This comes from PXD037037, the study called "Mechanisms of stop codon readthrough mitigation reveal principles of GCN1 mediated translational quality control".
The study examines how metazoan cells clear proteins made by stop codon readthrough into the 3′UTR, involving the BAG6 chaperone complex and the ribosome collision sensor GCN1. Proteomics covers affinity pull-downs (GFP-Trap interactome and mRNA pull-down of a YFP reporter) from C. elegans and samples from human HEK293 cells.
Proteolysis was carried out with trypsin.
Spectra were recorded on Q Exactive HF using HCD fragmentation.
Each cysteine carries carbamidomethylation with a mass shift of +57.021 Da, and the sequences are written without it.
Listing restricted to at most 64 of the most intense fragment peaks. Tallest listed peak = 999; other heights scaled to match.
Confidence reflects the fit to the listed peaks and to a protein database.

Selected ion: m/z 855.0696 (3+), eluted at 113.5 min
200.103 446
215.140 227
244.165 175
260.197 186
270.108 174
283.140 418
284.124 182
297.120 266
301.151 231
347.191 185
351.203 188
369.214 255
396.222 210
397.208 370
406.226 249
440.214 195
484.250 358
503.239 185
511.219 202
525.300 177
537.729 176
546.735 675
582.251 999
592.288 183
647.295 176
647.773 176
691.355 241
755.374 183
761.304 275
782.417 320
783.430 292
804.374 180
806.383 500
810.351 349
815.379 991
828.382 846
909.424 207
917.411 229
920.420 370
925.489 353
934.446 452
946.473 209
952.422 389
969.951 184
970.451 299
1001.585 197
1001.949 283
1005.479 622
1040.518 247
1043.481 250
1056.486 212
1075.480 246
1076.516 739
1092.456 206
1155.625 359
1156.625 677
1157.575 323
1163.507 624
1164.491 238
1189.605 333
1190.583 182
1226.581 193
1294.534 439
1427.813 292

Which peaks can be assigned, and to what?
347.191: y3 +AEK
484.250: y4 +H
755.374: y6 +RD
925.489: y8 +AV
1040.518: y9 +D
1226.581: y10 +W
952.422: y16++
1001.949: y17++ +V
1075.480: y18++ +F
200.103: b2 +QA
301.151: b3 +T
582.251: y5-NH3
920.420: y16-CH4SO++
969.951: y17-CH4SO++
1043.481: y18-CH4SO++
283.140: b3-H2O
284.124: b3-NH3
396.222: b4-H2O
397.208: b4-NH3
970.451: y17-CH4SO++ isotope

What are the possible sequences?
QATLFVANSM(+15.99)EEWDAVRDHAEK
Chance of being right: 99%
Alternative assignments: none in contention